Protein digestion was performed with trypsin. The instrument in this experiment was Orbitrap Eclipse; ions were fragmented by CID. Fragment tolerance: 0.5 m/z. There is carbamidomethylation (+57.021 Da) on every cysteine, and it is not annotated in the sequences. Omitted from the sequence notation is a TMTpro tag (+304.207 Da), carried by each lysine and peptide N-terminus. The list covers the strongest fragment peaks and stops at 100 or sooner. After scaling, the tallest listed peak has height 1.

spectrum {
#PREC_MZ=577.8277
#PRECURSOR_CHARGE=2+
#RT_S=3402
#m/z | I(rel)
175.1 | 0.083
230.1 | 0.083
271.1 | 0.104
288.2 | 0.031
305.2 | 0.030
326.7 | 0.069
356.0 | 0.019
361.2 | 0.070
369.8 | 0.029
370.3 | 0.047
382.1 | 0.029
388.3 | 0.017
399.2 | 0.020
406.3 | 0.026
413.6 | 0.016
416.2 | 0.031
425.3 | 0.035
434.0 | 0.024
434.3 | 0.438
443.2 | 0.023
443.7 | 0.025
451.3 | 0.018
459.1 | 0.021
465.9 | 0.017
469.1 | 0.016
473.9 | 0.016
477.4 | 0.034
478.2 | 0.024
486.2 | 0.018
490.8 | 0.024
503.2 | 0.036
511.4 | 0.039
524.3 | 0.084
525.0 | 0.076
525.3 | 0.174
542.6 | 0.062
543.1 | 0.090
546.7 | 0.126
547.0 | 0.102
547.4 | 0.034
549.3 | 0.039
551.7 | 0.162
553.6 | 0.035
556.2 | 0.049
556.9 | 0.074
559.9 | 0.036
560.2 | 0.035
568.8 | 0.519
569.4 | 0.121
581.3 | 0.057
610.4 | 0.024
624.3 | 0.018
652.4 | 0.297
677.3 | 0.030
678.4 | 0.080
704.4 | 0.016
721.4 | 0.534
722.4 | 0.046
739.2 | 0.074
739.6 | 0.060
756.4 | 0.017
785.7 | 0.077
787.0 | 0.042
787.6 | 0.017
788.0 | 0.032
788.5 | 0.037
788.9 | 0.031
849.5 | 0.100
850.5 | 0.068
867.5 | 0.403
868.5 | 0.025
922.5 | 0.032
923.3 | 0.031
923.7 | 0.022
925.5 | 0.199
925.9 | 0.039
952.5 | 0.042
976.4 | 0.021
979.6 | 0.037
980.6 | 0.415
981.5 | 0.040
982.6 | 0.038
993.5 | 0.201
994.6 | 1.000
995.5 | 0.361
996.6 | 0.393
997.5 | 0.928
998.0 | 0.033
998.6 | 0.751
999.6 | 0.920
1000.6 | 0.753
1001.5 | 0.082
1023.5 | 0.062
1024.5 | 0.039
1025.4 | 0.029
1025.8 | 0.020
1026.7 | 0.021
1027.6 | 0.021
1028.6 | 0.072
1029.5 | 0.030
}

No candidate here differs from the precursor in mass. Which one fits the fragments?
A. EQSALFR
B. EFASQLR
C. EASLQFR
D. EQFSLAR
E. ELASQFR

B, i.e. EFASQLR. Tally of matched b and y ions: 5 for A, 12 for B, 5 for C, 5 for D and 6 for E.

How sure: 99%
Annotation: 721.4 [y(6)], 568.8 [prec-18^2], 434.3 [b(1)], 980.6 [b(6)], 867.5 [b(5)], 652.4 [b(3)], 271.1 [y(2)-17], 849.5 [b(5)-18], 175.1 [y(1)], 581.3 [b(2)], 722.4 [y(6) 13C], 981.5 [b(6) 13C], 288.2 [y(2)], 416.2 [y(3)], 406.3 [a(1)], 868.5 [b(5) 13C], 399.2 [y(3)-17]